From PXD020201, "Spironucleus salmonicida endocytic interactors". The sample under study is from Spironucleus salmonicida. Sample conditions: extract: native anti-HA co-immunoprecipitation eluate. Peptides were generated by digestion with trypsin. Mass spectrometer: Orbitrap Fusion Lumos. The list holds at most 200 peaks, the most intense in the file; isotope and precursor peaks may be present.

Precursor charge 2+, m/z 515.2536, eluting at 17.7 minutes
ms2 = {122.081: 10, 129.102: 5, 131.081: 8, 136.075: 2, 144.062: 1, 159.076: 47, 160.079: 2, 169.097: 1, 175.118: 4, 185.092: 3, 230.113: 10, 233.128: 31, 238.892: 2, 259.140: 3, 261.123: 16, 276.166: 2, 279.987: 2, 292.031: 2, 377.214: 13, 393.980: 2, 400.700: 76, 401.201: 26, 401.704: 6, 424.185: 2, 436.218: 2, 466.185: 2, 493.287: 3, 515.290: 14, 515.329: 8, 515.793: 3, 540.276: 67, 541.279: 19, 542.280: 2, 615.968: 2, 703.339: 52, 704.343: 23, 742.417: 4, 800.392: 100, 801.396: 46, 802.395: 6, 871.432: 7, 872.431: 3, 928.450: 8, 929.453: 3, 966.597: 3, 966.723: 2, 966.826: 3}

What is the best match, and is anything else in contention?
  TGAPYYTTR: 99%

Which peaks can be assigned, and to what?
a2 (131.081) | immonium Y (136.075) | b2 (159.076) | b2 isotope (160.079) | internal AP (169.097) | y1 (175.118) | b3 (230.113) | internal PY-CO (233.128) | y2-NH3 (259.140) | internal PY (261.123) | y2 (276.166) | y3 (377.214) | y6++ (400.700) | y6++ isotope (401.201) | y6++ 2nd isotope (401.704) | internal PYY (424.185) | y7++ (436.218) | y4 (540.276) | y4 isotope (541.279) | y4 2nd isotope (542.280) | y5 (703.339) | y5 isotope (704.343) | y6 (800.392) | y6 isotope (801.396) | y6 2nd isotope (802.395) | y7 (871.432) | y7 isotope (872.431) | y8 (928.450) | y8 isotope (929.453)

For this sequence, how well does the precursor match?
The m/z should be 515.2536 in theory, so the error is -0.1 ppm.

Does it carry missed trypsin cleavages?
Count: 0.

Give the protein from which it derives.
Major facilitator superfamily protein (SS50377_16939, V6LFF9), residues 450 to 458.